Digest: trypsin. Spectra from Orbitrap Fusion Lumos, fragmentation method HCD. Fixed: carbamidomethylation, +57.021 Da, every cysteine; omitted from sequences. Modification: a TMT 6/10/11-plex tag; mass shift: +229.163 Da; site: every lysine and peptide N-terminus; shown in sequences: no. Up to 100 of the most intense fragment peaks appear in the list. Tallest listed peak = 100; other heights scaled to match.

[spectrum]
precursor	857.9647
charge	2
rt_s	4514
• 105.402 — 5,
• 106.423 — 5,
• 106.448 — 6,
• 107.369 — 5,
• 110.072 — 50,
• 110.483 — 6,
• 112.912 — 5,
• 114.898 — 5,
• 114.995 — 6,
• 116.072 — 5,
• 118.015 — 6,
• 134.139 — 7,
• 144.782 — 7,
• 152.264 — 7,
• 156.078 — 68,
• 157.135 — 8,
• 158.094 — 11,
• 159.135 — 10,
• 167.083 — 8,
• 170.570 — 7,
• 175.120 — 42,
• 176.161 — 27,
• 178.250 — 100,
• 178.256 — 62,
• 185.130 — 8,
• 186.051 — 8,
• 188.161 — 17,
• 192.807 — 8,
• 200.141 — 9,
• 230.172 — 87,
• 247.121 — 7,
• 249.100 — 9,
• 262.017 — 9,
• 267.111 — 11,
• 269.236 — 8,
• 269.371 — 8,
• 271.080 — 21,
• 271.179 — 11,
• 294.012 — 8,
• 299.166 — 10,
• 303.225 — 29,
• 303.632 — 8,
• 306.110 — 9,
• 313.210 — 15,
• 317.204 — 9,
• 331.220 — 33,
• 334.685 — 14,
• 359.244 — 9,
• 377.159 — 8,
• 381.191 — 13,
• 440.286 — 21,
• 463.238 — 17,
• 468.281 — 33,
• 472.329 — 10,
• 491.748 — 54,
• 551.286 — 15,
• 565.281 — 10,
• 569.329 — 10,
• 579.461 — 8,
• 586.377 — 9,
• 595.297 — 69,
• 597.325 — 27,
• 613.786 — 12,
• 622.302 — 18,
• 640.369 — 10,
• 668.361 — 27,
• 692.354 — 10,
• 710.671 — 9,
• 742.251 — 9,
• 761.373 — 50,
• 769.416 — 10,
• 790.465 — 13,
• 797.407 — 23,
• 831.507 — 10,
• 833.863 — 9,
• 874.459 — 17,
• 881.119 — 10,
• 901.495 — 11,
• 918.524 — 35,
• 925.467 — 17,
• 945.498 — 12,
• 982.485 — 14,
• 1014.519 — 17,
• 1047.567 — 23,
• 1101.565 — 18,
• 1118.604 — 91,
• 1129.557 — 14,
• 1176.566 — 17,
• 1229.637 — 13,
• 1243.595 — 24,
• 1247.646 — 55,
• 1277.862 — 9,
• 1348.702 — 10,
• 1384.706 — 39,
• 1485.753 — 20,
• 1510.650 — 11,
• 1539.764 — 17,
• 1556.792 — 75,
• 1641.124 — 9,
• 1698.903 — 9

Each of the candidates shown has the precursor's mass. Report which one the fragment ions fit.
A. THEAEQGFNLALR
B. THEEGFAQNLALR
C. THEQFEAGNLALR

Answer: A

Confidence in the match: 99%
Fragment matches: 1118.604 y10, 230.172 intact tag, 1247.646 y11, 491.748 b7 2+, 110.072 immonium H, 175.120 y1, 1384.706 y12, 918.524 y8, 468.281 b2, 331.220 b1, 303.225 a1, 597.325 b3, 668.361 b4, 1243.595 b9, 1047.567 y9, 797.407 b5, 440.286 a2, 622.302 b9 2+, 1101.565 a8, 463.238 b6 2+, 925.467 b6, 982.485 b7, 1129.557 b8, 790.465 y7, 1229.637 y11-H2O, 613.786 b9-NH3 2+, 901.495 y8-NH3, 267.111 internal HE, 271.179 y2-NH3, 158.094 y1-NH3, 640.369 a4, 472.329 y4, 569.329 a3, 769.416 a5, 565.281 b8 2+, 359.244 y3, 586.377 y5, 249.100 internal HE-H2O, 157.135 internal LA-CO, 185.130 internal LA